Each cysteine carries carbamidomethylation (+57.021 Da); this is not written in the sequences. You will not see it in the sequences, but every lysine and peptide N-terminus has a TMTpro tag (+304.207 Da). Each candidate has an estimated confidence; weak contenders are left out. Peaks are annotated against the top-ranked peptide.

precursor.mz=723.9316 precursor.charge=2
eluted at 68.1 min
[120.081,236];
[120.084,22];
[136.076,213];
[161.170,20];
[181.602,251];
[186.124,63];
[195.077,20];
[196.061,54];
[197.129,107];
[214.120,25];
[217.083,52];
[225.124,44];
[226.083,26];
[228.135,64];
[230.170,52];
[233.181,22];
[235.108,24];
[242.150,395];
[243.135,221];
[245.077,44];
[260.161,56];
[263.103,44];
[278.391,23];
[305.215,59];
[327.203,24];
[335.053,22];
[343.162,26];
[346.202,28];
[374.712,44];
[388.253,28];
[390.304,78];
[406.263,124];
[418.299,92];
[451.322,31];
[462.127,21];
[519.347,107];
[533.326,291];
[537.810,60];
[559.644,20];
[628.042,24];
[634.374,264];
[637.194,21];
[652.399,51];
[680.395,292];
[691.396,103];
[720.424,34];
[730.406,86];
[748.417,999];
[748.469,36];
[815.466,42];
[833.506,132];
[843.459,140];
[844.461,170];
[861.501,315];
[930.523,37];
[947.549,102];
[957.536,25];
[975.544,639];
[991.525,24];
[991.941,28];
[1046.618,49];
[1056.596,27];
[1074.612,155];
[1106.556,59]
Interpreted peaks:
| m/z | ion |
|---|---|
| 260.161 | y2 +QL |
| 406.263 | b1 +T |
| 519.347 | b2 +L |
| 634.374 | b3 +D |
| 691.396 | b4 +G |
| 748.417 | b5 +G |
| 861.501 | b6 +L |
| 975.544 | b7 +N |
| 1074.612 | b8 +V |
| 242.150 | y2-H2O |
| 243.135 | y2-NH3 |
| 730.406 | b5-H2O |
| 957.536 | b7-H2O |
| 1056.596 | b8-H2O |
| 720.424 | a5 |
| 833.506 | a6 |
| 947.549 | a7 |
| 1046.618 | a8 |
| 186.124 | int(NV-CO) |
| 214.120 | int(NV) |
| 228.135 | int(LN) |
| 327.203 | int(LNV) |
| 343.162 | int(LDGG) |
| 305.215 | whole tag |
Possible peptides:
  TLDGGLNVIQL - 0.99
Elemental formula: C58[13C]7H112N14[15N]2O20 | Theoretical neutral mass: 1445.8414 Da | Error: +5.0 ppm | Backbone bonds with an ion: 9 of 10 | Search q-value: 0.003 | Species: Mus musculus | Observed mass: 1445.849 Da | Residues the ladder does not order: Q10-L11

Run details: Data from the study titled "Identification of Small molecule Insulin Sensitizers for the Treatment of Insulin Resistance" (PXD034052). The biological source of the sample is Mus musculus. Recorded for this sample: multiplex: pooled TMTpro-16plex channels of mixed experimental conditions. Digestion protease: trypsin. How were the spectra acquired? On Orbitrap Eclipse, using HCD.